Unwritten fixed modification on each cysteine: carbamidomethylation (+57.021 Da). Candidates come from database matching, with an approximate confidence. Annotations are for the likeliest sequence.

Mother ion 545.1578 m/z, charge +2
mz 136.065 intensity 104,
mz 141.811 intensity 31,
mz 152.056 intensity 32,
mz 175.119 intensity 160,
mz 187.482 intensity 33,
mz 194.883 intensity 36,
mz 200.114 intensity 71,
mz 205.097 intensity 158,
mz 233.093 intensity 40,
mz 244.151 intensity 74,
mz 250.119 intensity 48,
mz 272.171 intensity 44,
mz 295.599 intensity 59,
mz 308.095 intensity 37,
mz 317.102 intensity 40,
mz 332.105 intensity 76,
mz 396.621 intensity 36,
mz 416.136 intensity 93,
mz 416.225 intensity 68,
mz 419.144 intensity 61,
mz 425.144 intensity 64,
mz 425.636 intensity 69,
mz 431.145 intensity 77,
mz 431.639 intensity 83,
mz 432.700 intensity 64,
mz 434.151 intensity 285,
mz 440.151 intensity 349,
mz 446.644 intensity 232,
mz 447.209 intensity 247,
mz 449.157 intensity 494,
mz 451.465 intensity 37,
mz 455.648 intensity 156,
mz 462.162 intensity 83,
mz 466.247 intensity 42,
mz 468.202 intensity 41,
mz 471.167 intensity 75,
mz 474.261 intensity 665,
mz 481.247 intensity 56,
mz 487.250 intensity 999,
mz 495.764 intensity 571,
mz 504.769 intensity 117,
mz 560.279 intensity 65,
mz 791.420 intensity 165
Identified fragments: none made
Candidate: no reliable match

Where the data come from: Sample source (organism): Homo sapiens. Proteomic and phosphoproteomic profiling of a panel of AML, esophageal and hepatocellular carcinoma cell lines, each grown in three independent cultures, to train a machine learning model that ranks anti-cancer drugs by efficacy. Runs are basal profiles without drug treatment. Sample conditions: material: cancer cell line. Digestion of the proteins employed trypsin. The measurements were made on Q Exactive Plus.